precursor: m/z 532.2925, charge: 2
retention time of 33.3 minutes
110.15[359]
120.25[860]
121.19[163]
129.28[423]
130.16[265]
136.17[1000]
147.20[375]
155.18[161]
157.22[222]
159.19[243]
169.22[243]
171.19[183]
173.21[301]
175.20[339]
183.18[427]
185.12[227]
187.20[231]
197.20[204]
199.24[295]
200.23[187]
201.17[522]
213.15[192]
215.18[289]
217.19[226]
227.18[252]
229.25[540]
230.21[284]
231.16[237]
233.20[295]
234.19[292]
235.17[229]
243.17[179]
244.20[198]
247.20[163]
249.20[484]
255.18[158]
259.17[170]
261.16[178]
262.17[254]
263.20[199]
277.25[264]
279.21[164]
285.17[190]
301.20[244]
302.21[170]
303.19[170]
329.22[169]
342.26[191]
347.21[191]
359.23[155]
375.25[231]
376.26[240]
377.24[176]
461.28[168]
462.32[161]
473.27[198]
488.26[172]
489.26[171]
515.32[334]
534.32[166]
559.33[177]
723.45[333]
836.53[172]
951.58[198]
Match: LDIFNNLSK - 99%
Calculated mass: 1062.5710 Da | Precursor error: -0.5 ppm | Cleavages seen: 5 of 8 | Neutral mass: 1062.570 Da
Ion assignments:
  120.25 imm F
  129.28 y1-H2O+
  147.20 y1+
  201.17 a2+
  217.19 y2-NH3+
  229.25 b2+
  342.26 b3+
  347.21 y3+
  461.28 y4+

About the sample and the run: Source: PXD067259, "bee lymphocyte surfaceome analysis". Taxon: Apis mellifera. The protease here was trypsin. Spectra were acquired by HCD fragmentation; the instrument was Orbitrap Exploris 240. The fragment scans are low resolution (about ±0.5 m/z).